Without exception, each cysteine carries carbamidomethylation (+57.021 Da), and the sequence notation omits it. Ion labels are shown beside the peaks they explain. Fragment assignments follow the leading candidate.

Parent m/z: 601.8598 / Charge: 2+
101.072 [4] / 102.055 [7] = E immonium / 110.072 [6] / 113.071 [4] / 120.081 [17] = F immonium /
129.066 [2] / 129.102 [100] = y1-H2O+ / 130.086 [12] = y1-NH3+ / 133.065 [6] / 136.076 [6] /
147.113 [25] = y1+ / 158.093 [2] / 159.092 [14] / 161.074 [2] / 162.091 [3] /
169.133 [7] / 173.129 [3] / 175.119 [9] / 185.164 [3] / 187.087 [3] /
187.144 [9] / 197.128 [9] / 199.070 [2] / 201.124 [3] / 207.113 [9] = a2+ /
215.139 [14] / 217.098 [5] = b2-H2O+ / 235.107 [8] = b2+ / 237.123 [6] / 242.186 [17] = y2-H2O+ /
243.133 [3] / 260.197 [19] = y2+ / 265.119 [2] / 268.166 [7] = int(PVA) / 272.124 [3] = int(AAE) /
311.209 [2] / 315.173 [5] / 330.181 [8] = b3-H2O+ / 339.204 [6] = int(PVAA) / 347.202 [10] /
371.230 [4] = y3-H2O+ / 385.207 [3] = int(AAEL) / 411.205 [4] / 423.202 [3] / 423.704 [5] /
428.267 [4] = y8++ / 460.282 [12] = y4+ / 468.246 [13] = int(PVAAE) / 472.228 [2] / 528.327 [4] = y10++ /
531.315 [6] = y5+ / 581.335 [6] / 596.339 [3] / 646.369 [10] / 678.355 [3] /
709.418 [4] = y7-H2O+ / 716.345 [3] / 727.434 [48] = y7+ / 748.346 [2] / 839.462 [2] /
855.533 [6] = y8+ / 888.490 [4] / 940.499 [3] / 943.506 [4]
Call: FSLKPVAAELK
Estimated confidence: secure, 99%
Modified residues: none | Intensity explained: 64% | Bond coverage: 8 of 10 | Observed mass: 1201.705 Da

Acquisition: The analysed material came from Salmo salar. Experimental condition: material: blood serum. The protein sample was treated with trypsin for digestion. Peptides were fragmented with HCD and the spectra were recorded on Q Exactive.